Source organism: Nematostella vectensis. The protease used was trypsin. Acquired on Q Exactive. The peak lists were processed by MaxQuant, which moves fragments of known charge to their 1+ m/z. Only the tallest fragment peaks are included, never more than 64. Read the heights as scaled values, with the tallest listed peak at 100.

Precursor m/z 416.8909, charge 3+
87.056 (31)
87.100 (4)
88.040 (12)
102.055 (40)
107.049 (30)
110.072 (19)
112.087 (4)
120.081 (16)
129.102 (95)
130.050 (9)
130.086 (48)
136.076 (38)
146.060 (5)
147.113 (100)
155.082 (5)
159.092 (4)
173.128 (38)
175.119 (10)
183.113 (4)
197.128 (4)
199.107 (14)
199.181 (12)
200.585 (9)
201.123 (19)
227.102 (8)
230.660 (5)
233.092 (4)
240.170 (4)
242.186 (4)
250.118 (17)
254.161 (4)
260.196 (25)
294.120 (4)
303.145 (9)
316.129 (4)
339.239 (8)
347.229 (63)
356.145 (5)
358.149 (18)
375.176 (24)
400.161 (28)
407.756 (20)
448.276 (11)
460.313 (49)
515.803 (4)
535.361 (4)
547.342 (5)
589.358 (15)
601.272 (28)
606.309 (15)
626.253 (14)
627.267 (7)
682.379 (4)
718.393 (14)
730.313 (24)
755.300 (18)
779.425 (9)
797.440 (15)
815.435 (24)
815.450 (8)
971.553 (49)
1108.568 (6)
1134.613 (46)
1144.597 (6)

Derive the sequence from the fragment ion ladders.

A precursor at m/z 416.8909 with charge 3+ means a neutral mass of 1247.651 Da.

The y-ion series, read from the C-terminus, with a start of 19.018 (water plus a proton):
y1 147.113: +128.095 = K
y2 260.196: +113.083 = L/I
y3 347.229: +87.033 = S
y4 460.313: +113.084 = L/I
y5 589.358: +129.045 = E
y6 718.393: +129.035 = E
y7 815.450: +97.057 = P
y8 971.553: +156.103 = R
y9 1134.613: +163.060 = Y
How far from the last y ion to MH+? 114.05 = N

Spectrum assigned to NYRPEEISLK (calc. 1247.651 Da). Note that the steps do not separate L from I.

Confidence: 0.99
Fragment matches: 147.113 is y_1, 260.196 is y_2, 347.229 is y_3, 460.313 is y_4, 230.660 is y_4++, 589.358 is y_5, 718.393 is y_6, 815.450 is y_7, 971.553 is y_8, 1134.613 is y_9, 129.102 is y_1-H2O, 130.086 is y_1-NH3, 242.186 is y_2-H2O, 797.440 is y_7-H2O, 87.056 is a_1, 250.118 is a_2, 173.128 is internal IS-CO, 183.113 is internal IS-H2O, 199.107 is internal PE-CO, 201.123 is internal IS, 227.102 is internal PE, 254.161 is internal RP, 356.145 is internal PEE, 102.055 is imm(E), 112.087 is imm(R-NH3), 136.076 is imm(Y)